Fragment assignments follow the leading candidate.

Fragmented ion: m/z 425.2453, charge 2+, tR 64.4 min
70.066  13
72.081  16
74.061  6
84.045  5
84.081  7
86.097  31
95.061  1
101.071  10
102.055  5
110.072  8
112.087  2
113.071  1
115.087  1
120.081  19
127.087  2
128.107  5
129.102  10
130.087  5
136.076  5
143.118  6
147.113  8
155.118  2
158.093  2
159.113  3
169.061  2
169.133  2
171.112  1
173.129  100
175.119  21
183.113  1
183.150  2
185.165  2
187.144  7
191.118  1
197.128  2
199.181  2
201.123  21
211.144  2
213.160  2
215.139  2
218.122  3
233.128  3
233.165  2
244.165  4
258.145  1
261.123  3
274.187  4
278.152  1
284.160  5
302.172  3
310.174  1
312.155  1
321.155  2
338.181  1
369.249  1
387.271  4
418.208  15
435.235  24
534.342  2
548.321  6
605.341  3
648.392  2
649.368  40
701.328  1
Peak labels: 70.07 imm. P | 72.08 imm. V | 74.06 a1 | 86.10 imm. L/I | 112.09 imm. R-17 | 136.08 imm. Y | 158.09 y1-17 | 173.13 a2 | 175.12 y1 | 183.11 b2-18 | 183.15 internal IP-28 | 187.14 internal TI-28 | 197.13 internal TI-18 | 201.12 b2 | 211.14 internal IP | 215.14 internal TI | 233.13 internal PY-28 | 261.12 internal PY | 284.16 b3-18 | 302.17 b3 | 321.16 y2-17 | 338.18 y2 | 418.21 y3-17 | 435.24 y3 | 548.32 y4 | 649.37 y5
Putative IDs:
  TVTIPYR | near certain
Modifications: none; Molecular formula: C39H64N10O11; Calculated mass: 848.4756 Da; Error: +0.5 ppm; Matched intensity: 70%; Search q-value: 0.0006; From protein: GMP reductase (gmpr-1, O16294); Taxon: Caenorhabditis elegans; Neutral mass: 848.476 Da; Residues the ladder does not order: T1-V2

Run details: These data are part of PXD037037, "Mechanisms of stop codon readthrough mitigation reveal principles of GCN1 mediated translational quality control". The study covers Caenorhabditis elegans and Homo sapiens. Digestion was done with trypsin. MS instrument: Q Exactive HF | fragmentation: HCD.